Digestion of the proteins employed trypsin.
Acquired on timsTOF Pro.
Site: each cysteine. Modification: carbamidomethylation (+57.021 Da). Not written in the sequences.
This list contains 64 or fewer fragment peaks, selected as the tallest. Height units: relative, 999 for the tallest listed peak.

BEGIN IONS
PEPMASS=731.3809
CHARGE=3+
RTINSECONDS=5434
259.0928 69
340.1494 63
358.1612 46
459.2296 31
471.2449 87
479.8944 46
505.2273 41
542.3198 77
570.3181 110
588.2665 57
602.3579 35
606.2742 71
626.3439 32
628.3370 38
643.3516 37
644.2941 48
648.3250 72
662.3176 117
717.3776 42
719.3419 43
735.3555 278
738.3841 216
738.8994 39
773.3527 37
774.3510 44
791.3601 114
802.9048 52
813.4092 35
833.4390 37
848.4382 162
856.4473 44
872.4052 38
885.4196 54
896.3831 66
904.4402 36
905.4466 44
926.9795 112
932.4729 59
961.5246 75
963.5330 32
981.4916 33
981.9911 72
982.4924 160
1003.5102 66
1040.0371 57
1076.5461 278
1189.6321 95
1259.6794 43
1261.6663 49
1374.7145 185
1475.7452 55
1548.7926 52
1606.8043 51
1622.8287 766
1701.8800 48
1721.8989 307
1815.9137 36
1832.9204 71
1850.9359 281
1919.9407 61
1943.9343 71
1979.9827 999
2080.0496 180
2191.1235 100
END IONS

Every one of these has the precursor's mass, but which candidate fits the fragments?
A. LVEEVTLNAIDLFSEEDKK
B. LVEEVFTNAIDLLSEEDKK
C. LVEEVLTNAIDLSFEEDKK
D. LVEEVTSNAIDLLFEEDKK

Answer: B, LVEEVFTNAIDLLSEEDKK. In terms of matched b and y ions, the counts are 9 for A, 19 for B, 8 for C and 8 for D.

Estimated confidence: confident, 99%
Peak labels: y17 = 1979.9827, y14 = 1622.8287, y15 = 1721.8989, y16 = 1850.9359, y9 = 1076.5461, y6 = 735.3555, y13²⁺ = 738.3841, y12 = 1374.7145, y7 = 848.4382, y17-NH3²⁺+i = 982.4924, b5 = 570.3181, y10 = 1189.6321, b4 = 471.2449, a5 = 542.3198, y8 = 961.5246, y5 = 648.3250, y17-NH3²⁺ = 981.9911, y16-H2O = 1832.9204, int(EE) = 259.0928, b9 = 1003.5102, int(VEE-H2O) = 340.1494, b8 = 932.4729, y18²⁺ = 1040.0371, y13 = 1475.7452, y14-H2O²⁺ = 802.9048, int(VEE) = 358.1612, b6 = 717.3776, int(EEVF) = 505.2273, y17-H2O²⁺ = 981.4916